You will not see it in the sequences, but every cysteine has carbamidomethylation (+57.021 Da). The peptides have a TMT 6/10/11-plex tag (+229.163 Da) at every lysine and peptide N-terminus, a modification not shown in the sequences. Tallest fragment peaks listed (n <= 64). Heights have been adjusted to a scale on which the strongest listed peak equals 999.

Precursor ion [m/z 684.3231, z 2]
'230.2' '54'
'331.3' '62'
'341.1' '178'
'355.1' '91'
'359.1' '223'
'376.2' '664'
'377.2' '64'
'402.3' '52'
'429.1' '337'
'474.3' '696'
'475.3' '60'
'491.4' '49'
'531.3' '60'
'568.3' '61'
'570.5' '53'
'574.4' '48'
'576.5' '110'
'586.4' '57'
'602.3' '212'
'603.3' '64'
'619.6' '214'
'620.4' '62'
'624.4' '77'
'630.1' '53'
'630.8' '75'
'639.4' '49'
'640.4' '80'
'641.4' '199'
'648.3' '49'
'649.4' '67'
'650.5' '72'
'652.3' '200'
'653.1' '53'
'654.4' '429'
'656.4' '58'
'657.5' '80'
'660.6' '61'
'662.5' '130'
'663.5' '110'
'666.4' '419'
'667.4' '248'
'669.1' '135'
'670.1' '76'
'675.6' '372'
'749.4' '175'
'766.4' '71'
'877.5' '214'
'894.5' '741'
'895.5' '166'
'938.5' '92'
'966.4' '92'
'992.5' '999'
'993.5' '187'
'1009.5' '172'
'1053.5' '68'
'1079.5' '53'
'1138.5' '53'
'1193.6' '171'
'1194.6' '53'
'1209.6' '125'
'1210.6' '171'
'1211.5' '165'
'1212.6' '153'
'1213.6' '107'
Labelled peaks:
* 376.2 = y3
* 491.4 = y4
* 766.4 = y6
* 894.5 = y8
* 1009.5 = y9
* 474.3 = b2
* 531.3 = b3
* 602.3 = b4
* 749.4 = b5
* 877.5 = b6
* 992.5 = b7
* 1079.5 = b8
* 1193.6 = b9
* 331.3 = a1
* 574.4 = a4
* 359.1 = b1 or y3-17
* 675.6 = precursor-18(2+)
* 377.2 = y3 iso1
* 475.3 = b2 iso1
* 603.3 = b4 iso1
* 895.5 = y8 iso1
* 993.5 = b7 iso1
* 1194.6 = b9 iso1
Leading candidate: EDGAFQDSNR
Probability: 99%
PTMs: only the fixed ones
Formula: C53[13C]4H87N16[15N]O22
Monoisotopic mass: 1366.6316 Da
Explained intensity: 53%
Cleavages seen: 9 of 9
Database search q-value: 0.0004

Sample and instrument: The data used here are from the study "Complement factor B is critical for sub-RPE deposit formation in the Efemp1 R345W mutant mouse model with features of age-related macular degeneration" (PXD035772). Species of origin: Mus musculus. Digested with trypsin. MS instrument: Orbitrap Fusion Lumos | fragmentation: CID. Fragment m/z values are accurate only to about 0.5.